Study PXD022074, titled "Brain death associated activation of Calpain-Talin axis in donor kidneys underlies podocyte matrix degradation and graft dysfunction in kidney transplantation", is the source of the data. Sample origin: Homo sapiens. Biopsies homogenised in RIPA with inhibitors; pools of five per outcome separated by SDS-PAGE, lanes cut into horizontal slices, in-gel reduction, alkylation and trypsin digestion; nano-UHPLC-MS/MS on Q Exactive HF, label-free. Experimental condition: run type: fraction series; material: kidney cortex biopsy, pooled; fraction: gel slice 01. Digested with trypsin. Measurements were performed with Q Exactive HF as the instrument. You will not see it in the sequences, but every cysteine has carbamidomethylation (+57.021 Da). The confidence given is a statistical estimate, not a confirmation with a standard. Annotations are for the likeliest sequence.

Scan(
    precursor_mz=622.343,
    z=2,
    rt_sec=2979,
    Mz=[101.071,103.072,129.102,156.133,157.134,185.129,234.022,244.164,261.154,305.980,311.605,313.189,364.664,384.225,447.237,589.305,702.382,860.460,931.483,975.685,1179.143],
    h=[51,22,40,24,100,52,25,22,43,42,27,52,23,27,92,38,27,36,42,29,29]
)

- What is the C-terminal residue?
  Lysine (K)

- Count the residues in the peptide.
  It contains 13 residues.

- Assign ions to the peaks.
  immonium Q 101.07; y1-H2O 129.10; a2 157.13; b2 185.13; y3 261.15; b3 313.19; b4 384.23; y4 447.24; y6 589.31; y7 702.38; y9 860.46; y10 931.48

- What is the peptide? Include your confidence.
  ALQASALAAWGGK (99%)